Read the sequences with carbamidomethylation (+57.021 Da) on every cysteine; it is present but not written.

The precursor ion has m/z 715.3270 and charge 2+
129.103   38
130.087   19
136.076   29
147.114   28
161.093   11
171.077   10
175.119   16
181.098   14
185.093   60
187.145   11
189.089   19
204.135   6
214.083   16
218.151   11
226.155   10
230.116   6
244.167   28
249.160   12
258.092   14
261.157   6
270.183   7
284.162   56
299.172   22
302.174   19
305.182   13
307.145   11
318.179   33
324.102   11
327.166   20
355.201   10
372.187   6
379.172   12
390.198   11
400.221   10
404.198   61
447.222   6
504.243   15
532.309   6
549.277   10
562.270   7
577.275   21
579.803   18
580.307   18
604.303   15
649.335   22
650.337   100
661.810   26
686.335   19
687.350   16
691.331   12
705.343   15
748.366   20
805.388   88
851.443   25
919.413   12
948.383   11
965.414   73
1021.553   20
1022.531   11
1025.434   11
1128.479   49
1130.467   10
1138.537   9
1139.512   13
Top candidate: TSIYCGGSGNGSAAK (prob. 0.99)
Modifications: only the fixed ones
Molecular formula: C57H92N18O23S
Mass error: +6.4 ppm
Share of listed intensity explained: 39%
Cleavages seen: 9 of 14
Measured neutral mass: 1428.639 Da
Residues whose order the peaks leave open: T1-S2, G9-A13
Fragment annotation:
129.103   38 (y1-H2O)
130.087   19 (y1-NH3)
136.076   29 (imm Y)
147.114   28 (y1)
161.093   11 (a2)
171.077   10 (b2-H2O)
175.119   16 (unknown)
181.098   14 (unknown)
185.093   60 (unknown)
187.145   11 (unknown)
189.089   19 (b2)
204.135   6 (unknown)
214.083   16 (unknown)
218.151   11 (y2)
226.155   10 (unknown)
230.116   6 (internal-SAA)
244.167   28 (unknown)
249.160   12 (unknown)
258.092   14 (unknown)
261.157   6 (unknown)
270.183   7 (unknown)
284.162   56 (b3-H2O)
299.172   22 (unknown)
302.174   19 (b3)
305.182   13 (unknown)
307.145   11 (unknown)
318.179   33 (unknown)
324.102   11 (unknown)
327.166   20 (unknown)
355.201   10 (unknown)
372.187   6 (unknown)
379.172   12 (unknown)
390.198   11 (unknown)
400.221   10 (unknown)
404.198   61 (unknown)
447.222   6 (b4-H2O)
504.243   15 (unknown)
532.309   6 (unknown)
549.277   10 (unknown)
562.270   7 (unknown)
577.275   21 (unknown)
579.803   18 (unknown)
580.307   18 (unknown)
604.303   15 (y7)
649.335   22 (unknown)
650.337   100 (unknown)
661.810   26 (unknown)
686.335   19 (unknown)
687.350   16 (unknown)
691.331   12 (y8)
705.343   15 (unknown)
748.366   20 (y9)
805.388   88 (y10)
851.443   25 (unknown)
919.413   12 (unknown)
948.383   11 (y11-NH3)
965.414   73 (y11)
1021.553   20 (unknown)
1022.531   11 (unknown)
1025.434   11 (unknown)
1128.479   49 (y12)
1130.467   10 (unknown)
1138.537   9 (unknown)
1139.512   13 (unknown)

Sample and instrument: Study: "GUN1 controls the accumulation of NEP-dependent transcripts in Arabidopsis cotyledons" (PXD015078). The sample analysed here came from Arabidopsis thaliana. The sample: strain: Col-0; genotype: wild type; material: seedlings (cotyledons); treatment: lincomycin; time: 6 days after sowing; extract: soluble protein fraction. Digestion of the proteins employed trypsin. The instrument in this experiment was Q Exactive.